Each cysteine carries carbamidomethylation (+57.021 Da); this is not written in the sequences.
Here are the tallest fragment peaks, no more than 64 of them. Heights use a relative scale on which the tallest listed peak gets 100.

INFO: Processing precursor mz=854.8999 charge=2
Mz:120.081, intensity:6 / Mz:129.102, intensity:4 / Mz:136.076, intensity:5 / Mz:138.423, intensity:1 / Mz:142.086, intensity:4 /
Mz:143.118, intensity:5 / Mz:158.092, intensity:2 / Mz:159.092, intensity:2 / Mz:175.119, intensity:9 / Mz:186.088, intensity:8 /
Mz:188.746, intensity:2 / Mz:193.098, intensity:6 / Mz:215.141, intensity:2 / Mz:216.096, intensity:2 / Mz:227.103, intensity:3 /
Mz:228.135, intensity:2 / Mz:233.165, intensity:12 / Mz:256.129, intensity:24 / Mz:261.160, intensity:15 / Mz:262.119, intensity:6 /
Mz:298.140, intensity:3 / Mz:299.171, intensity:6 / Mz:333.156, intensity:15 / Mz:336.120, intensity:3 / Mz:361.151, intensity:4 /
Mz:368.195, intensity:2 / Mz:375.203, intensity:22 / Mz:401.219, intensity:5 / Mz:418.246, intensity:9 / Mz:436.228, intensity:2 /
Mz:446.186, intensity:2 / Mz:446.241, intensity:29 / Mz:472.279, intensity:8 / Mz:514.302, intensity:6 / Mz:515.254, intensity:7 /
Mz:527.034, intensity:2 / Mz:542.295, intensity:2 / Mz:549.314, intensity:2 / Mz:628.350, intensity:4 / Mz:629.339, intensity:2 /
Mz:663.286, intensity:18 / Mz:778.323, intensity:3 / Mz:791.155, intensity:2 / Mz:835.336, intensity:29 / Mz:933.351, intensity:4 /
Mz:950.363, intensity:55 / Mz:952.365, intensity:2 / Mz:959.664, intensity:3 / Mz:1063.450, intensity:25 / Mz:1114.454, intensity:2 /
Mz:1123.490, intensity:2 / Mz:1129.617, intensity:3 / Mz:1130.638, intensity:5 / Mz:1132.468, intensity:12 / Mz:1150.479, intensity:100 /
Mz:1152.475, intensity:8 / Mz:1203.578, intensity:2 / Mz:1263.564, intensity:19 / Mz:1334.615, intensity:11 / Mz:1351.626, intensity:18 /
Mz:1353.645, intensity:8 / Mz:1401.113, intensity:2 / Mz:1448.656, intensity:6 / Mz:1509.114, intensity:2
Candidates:
1. IFNAISLN(deam)GDNMNER (99%)
Elemental formula: C71H113N21O26S | Explained intensity: 70% | Protein: Conserved repeat domain protein (Fjoh_3952, A5FCV7) | Position in protein: 3095-3109
Interpreted peaks:
y1	175.119
y5	663.286
y6	778.323
y7	835.336
y8	950.363
y9	1063.450
y10	1150.479
y11	1263.564
y13	1448.656
b2	261.160
b3	375.203
b4	446.241
y1-NH3	158.092
y10-H2O	1132.468
b5-NH3	542.295
b6-H2O	628.350
a2	233.165
a4	418.246
NA internal	186.088
FN internal	262.119
NAI internal	299.171
FNA internal	333.156
Imm-F	120.081

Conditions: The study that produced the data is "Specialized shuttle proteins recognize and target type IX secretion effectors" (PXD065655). The sample originates from Flavobacterium johnsoniae. Experimental condition: strain: CJ1827 (streptomycin-resistant derivative of ATCC 17061); material: cell lysate; medium: Casitone Yeast Extract (CYE); extract: anti-GFP co-immunoprecipitation after DSSO cross-linking. The digest was prepared with trypsin. MS/MS acquired on Q Exactive Plus. Multiply charged fragments may be listed at their singly charged m/z, since the data were charge-deconvoluted.